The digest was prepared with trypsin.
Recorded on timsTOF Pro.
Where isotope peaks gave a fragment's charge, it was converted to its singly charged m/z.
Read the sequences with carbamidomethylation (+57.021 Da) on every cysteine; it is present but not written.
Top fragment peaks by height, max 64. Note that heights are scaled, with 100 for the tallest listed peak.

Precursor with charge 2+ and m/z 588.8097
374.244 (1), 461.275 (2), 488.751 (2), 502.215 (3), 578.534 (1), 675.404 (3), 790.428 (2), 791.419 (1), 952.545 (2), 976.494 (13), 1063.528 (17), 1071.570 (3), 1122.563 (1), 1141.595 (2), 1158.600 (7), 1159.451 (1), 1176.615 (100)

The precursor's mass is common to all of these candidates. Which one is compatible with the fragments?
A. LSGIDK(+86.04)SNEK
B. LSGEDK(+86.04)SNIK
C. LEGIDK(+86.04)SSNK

Option: B; peptide: LSGEDK(+86.04)SNIK. Totals of matched b and y ions: 3 for A, 8 for B and 1 for C.

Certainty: highly likely, 90%
What each peak is: 1176.615 (prec) | 1063.528 (y9) | 976.494 (y8) | 675.404 (y5) | 502.215 (b5) | 790.428 (y6) | 488.751 (y8(2+)) | 461.275 (y4) | 374.244 (y3)